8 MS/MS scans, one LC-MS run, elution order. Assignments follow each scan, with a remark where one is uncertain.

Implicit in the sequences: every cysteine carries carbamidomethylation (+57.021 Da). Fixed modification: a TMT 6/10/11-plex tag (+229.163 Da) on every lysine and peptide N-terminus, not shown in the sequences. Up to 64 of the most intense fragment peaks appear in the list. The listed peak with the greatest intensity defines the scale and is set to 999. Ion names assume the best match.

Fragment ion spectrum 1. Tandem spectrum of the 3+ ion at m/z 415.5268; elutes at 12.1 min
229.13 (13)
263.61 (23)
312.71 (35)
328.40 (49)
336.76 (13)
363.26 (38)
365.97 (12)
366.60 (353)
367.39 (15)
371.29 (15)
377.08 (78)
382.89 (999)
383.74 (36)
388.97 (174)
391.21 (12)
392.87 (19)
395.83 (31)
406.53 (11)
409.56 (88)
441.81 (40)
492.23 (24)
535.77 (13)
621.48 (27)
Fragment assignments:
363.26  y3 +MGR
492.23  y4 +E
621.48  y5 +E
312.71  b3^2 +ARS[+79.9663]
441.81  b5^2 +EE
263.61  b3-H3PO4^2
328.40  b4-H3PO4^2
382.89  precursor-H3PO4^3
409.56  precursor-H2O^3
Best match: ARS[+79.9663]EEMGR
Confidence: 0.99

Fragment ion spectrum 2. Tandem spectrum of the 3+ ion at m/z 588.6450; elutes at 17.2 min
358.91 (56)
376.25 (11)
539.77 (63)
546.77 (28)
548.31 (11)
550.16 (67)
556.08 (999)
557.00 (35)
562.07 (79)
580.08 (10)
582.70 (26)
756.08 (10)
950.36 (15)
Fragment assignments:
376.25  y1 +K
546.77  y7^2
950.36  b7-H3PO4
556.08  precursor-H3PO4^3
582.70  precursor-H2O^3
Best match: SEVQAHS[+79.9663]PSRK
Confidence: 0.70
Alternatives: S[+79.9663]EVQAHSPSRK (0.10); SEVQAHSPS[+79.9663]RK (0.05)

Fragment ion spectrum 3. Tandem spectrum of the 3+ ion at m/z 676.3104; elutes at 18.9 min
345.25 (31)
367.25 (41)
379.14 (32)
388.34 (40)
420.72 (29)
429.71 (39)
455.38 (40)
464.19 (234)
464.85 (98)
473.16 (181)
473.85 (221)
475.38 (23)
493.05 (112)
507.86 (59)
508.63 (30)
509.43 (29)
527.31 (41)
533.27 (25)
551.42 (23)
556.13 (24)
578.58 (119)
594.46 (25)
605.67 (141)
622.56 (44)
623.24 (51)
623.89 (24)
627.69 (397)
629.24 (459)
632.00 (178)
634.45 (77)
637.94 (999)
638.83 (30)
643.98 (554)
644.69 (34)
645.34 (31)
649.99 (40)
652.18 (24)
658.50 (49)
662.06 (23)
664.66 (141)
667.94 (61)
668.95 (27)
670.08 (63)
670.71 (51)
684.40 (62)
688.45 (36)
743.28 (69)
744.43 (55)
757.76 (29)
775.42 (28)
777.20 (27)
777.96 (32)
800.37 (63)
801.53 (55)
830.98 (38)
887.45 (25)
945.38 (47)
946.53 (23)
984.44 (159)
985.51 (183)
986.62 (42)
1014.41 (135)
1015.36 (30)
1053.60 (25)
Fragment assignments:
345.25  y3 +VAR
743.28  y7
800.37  y8 +G
984.44  y10 +PS
830.98  y16^2
367.25  b1 +H
464.19  b2 +P
775.42  b5 +SHS
629.24  y6-NH3
527.31  y11-H3PO4^2
533.27  b3-H2O
945.38  b7-H3PO4
473.16  b7-H3PO4^2
493.05  y14^3 or y10^2
605.67  b9-H2O^2 or b9-NH3^2
643.98  precursor-H3PO4^3
946.53  b7-H3PO4+i
Best match: HPSHSTS[+79.9663]PSGPGDEVAR
Confidence: 0.85
Alternatives: HPSHST[+79.9663]SPSGPGDEVAR (0.10); HPSHS[+79.9663]TSPSGPGDEVAR (0.05)

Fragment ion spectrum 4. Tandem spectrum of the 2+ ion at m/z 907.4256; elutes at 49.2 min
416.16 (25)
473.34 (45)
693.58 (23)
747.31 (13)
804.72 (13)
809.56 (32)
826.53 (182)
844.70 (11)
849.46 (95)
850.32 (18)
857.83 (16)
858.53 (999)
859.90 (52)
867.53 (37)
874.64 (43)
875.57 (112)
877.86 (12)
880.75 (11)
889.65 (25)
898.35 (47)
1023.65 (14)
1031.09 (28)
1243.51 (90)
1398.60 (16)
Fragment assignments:
747.31  y4
416.16  b2 +AD
693.58  b5-H3PO4
858.53  precursor-H3PO4^2
898.35  precursor-H2O^2
Best match: ADAHS[+79.9663]M[+15.9949]ELEEK
Confidence: 0.90

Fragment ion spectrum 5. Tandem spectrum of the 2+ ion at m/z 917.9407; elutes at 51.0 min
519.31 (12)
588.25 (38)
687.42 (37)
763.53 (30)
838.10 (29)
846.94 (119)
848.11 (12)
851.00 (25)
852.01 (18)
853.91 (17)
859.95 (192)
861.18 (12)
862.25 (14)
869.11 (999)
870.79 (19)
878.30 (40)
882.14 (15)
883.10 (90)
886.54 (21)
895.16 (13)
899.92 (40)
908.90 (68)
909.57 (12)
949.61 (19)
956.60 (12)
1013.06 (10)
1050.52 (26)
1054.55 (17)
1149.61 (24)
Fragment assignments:
763.53  y7
1050.52  y10 +TSV
1149.61  y11 +V
886.54  b6
588.25  b4-H3PO4
687.42  b5-H3PO4
869.11  precursor-H3PO4^2
908.90  precursor-H2O^2
Best match: TSTS[+79.9663]VTSVNQASTSR
Confidence: 0.70
Alternatives: TS[+79.9663]TSVTSVNQASTSR (0.10)

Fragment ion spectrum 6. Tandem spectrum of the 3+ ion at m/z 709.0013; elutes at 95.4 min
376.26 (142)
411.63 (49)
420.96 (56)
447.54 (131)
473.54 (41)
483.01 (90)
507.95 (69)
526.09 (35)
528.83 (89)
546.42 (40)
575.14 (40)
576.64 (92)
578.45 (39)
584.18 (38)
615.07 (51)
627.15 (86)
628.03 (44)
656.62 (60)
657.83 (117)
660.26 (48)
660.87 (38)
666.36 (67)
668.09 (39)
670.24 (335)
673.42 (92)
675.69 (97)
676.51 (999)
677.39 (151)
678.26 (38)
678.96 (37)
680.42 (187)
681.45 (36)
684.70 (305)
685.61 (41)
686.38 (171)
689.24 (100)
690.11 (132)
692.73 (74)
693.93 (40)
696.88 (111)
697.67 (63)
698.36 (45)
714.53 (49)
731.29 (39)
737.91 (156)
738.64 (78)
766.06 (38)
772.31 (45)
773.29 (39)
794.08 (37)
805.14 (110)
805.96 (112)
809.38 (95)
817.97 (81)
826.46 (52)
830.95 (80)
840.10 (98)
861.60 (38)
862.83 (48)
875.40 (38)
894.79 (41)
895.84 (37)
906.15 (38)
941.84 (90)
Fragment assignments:
376.26  y1 +K
447.54  y2 +A
576.64  y3 +E
483.01  b6^2
840.10  b12^2
861.60  y6-H3PO4
528.83  y7-H2O^2
670.24  y10-H3PO4^2 or b4-H2O
676.51  precursor-H3PO4^3
Best match: FSHSYLSDS[+79.9663]DTEAK
Confidence: 0.45
Alternatives: FSHSYLS[+79.9663]DSDTEAK (0.20); FSHS[+79.9663]YLSDSDTEAK (0.15); FS[+79.9663]HSYLSDSDTEAK (0.10)

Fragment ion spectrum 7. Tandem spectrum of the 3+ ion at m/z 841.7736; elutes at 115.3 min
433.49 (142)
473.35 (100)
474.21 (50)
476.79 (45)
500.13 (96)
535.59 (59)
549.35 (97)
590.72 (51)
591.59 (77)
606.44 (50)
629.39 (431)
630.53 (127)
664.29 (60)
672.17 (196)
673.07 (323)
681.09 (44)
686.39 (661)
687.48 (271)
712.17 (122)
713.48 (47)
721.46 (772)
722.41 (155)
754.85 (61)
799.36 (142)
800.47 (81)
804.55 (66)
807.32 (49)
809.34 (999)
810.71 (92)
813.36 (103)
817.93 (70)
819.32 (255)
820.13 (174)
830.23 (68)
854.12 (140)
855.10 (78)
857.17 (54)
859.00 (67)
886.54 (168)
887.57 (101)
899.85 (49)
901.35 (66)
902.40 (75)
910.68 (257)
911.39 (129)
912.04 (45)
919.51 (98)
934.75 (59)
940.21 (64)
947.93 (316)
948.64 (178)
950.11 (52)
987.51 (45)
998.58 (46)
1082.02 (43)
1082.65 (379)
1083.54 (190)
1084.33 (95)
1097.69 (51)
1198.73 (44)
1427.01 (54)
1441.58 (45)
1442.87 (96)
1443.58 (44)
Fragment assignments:
629.39  y4
686.39  y5 +G
886.54  y7 +SI
1082.65  y9 +PV
549.35  b7^2
1441.58  b10 +QTD
721.46  b10^2
819.32  b12^2 +PV
919.51  b14^2 +SI
947.93  b15^2 +G
672.17  b10-H3PO4^2
987.51  b16-H2O^2
799.36  b4 or y6
854.12  y15-H2O^2 or b13-H2O^2
809.34  precursor-H3PO4^3
630.53  y4+i
687.48  y5+i
887.57  y7+i
1083.54  y9+i
Best match: RMS[+79.9663]DAQVQTDPVSIGPVGK
Confidence: 0.55
Alternatives: RMSDAQVQT[+79.9663]DPVSIGPVGK (0.40)

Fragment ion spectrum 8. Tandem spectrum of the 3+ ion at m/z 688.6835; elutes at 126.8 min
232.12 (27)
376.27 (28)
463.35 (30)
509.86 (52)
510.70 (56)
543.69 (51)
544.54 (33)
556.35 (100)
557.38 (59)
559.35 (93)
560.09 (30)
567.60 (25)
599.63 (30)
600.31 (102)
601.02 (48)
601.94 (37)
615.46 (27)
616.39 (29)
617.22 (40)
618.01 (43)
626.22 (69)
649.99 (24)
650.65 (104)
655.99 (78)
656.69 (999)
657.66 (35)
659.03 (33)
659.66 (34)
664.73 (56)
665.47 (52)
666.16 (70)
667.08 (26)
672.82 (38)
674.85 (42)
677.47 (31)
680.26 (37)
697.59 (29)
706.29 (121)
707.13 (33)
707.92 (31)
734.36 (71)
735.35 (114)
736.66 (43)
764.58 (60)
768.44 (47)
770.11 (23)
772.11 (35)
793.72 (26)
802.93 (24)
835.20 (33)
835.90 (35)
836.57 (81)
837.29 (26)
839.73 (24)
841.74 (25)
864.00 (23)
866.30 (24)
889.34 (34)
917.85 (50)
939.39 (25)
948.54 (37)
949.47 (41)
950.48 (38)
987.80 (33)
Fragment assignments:
232.12  y2 +GR
734.36  y6
948.54  y8 +IT
600.31  y10^2 +LH
706.29  y12^2 +PD
866.30  b6
556.35  b4-H3PO4
768.44  b6-H3PO4
509.86  b8-H3PO4^2
665.47  b11-H3PO4^2
Best match: SAVS[+79.9663]PDLHITPIYEGR
Confidence: 0.85
Alternatives: S[+79.9663]AVSPDLHITPIYEGR (0.10)

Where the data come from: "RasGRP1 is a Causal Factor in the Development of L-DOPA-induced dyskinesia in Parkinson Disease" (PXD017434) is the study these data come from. Organism(s): Mus musculus. Sample conditions: material: striatum; treatment: L-DOPA; extract: phosphopeptide enrichment (Fe-NTA). Enzymatic digestion was performed using trypsin. Instrument: Orbitrap Fusion, CID. Fragment masses are of low resolution, good to about 0.5 m/z.